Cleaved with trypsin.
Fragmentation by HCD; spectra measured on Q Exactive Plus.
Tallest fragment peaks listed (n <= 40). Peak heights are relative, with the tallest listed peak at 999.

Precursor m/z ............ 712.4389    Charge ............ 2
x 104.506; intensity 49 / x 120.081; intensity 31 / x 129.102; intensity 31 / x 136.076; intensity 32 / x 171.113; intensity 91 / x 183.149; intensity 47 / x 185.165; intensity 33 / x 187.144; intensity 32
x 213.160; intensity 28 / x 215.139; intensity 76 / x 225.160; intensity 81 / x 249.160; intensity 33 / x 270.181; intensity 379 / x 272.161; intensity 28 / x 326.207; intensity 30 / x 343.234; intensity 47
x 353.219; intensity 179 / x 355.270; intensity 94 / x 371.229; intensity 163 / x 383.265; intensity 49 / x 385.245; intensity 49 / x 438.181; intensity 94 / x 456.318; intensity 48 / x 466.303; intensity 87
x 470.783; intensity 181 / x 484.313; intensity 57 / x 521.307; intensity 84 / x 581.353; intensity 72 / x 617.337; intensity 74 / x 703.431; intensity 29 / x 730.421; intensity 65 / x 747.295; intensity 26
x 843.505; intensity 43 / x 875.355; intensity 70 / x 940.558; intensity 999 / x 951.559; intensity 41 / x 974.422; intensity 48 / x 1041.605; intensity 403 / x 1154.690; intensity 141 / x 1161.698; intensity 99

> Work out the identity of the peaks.
617.337 (y5); 730.421 (y6); 843.505 (y7); 940.558 (y8); 470.783 (y8^2); 1041.605 (y9); 521.307 (y9^2); 1154.690 (y10); 171.113 (b2); 270.181 (b3); 383.265 (b4); 484.313 (b5); 466.303 (b5-H2O); 355.270 (a4); 456.318 (a5); 703.431 (prec-H2O^2); 185.165 (internal-VI-CO); 187.144 (internal-IT-CO); 213.160 (internal-VI); 215.139 (internal-IT); 371.229 (internal-GVIT)

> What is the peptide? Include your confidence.
IGVITPLINTNLR
Probability: 0.99